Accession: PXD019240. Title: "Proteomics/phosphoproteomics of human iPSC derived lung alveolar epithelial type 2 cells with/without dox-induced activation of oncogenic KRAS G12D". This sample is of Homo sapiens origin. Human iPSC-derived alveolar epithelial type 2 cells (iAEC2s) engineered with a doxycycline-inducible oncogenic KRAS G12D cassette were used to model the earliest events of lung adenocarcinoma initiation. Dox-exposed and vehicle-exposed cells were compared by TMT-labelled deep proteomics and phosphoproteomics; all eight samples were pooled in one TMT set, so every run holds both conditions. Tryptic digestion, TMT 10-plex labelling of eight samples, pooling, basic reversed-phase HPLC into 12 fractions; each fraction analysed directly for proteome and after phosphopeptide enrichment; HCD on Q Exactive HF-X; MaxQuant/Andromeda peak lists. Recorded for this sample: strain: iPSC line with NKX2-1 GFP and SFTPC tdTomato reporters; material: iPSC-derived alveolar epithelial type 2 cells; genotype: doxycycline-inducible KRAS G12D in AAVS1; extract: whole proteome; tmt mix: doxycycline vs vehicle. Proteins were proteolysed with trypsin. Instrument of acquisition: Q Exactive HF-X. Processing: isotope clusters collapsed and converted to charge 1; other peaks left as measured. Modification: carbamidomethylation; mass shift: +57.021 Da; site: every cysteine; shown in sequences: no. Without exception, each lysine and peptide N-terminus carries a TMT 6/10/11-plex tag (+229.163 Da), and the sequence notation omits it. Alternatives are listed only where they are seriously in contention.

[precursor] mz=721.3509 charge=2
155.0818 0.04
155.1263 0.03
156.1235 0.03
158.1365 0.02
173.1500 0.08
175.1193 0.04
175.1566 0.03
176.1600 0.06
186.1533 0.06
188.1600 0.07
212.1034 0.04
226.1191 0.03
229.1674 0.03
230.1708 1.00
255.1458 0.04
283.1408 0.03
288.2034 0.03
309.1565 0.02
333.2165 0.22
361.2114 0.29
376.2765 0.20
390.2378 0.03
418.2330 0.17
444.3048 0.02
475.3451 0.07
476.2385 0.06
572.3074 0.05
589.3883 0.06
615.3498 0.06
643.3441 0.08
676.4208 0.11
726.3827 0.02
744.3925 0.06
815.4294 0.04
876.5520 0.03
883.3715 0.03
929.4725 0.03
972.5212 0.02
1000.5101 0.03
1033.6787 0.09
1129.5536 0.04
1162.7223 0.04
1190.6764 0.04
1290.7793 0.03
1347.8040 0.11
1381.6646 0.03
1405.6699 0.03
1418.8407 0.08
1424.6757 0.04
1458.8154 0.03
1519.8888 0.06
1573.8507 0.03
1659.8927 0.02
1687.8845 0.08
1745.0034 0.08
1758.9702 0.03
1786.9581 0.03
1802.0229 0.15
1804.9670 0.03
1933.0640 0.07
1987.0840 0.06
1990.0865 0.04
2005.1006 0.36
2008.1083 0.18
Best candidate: MDYEDDRLR
Estimated confidence: fairly confident
Not ruled out: -
Modified residues: only the fixed ones; Chemical formula: C57[13C]4H97N16[15N]O21S; Precursor mass error: +0.2 ppm; Intensity explained: 33%; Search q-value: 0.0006; Stretches of unproven order: Y3-D5
Peaks accounted for: 175.1193 is y1; 230.1708 is whole tag; 288.2034 is y2; 333.2165 is a1; 361.2114 is b1; 444.3048 is y3; 476.2385 is b2; 883.3715 is b5